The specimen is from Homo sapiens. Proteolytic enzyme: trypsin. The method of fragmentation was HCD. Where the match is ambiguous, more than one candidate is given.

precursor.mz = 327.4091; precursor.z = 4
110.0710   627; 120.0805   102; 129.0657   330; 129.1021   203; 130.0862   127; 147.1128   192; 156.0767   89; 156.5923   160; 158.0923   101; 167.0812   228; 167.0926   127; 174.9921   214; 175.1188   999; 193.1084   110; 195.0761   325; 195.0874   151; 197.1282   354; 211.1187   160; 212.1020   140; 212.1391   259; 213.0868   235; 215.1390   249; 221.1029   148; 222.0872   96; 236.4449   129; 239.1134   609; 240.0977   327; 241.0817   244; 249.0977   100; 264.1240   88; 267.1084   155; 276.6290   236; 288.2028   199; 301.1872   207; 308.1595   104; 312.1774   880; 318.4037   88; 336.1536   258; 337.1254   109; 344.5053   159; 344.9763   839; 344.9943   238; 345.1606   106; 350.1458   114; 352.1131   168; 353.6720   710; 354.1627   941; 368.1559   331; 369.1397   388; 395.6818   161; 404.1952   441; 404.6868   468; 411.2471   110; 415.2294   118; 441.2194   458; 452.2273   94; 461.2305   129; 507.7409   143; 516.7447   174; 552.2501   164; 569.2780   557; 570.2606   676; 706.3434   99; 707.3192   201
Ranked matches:
#1 QQELTHQ(deam)EHR: 0.95
Modified residues: deamidation on Q7
Molecular formula: C53H83N19O20
Calculated monoisotopic mass: 1305.6062 Da
Error: +0.9 ppm
Matched intensity: 52%
Protein match: Vinculin (VCL, P18206)
Location: 179-188
Taxon: Homo sapiens
Order taken from the database: Q1-E3
Ion assignments:
110.0710 Imm-H
156.5923 y2²⁺
158.0923 y1-NH3
175.1188 y1
197.1282 int LT-H2O
215.1390 int LT
236.4449 y5³⁺
239.1134 b2-H2O
240.0977 b2-NH3
267.1084 int HQ(deam)
276.6290 y4-H2O²⁺
312.1774 y2
345.1606 y5-H2O²⁺
354.1627 y5²⁺
368.1559 b3-H2O
369.1397 b3-NH3
395.6818 y6-H2O²⁺
404.6868 y6²⁺
441.2194 y3
452.2273 y7-H2O²⁺
461.2305 y7²⁺
516.7447 y8-H2O²⁺
552.2501 y4-H2O
570.2606 y4
707.3192 y5